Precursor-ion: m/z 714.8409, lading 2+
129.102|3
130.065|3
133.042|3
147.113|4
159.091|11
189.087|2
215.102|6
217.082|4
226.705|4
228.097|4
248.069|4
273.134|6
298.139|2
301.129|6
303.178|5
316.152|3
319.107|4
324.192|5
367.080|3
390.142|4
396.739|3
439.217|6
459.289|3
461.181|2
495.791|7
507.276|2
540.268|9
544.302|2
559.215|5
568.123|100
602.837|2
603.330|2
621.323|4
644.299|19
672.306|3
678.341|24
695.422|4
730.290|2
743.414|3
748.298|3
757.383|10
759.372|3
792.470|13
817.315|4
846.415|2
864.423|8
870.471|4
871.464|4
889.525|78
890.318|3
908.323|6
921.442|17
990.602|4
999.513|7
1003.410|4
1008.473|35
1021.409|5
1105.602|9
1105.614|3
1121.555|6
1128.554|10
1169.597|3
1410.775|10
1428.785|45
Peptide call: NWEEIIPEDQR (prob. 0.99)
PTMs: none; Monoisotopic mass: 1427.6681 Da; Mass error: -0.6 ppm; Intensity explained: 16%; Backbone bonds with an ion: 6 of 10; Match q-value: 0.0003; Protein match: Chromodomain-helicase-DNA-binding protein 1 (CHD1, O14646); Residues: 1042-1052
Peaks accounted for: 159.09 -> Imm-W, 273.13 -> a2, 301.13 -> b2, 303.18 -> y2, 559.22 -> b4, 644.30 -> y5, 672.31 -> b5, 757.38 -> y6, 864.42 -> b7-H2O, 870.47 -> y7, 999.51 -> y8, 1128.55 -> y9

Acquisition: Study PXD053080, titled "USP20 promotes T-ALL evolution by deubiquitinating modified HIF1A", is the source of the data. Source organism: Homo sapiens. The sample was digested using trypsin. Instrument for these spectra: Orbitrap Exploris 480. Peaks come from MaxQuant's processed lists, in which most multiply charged fragments are given as 1+.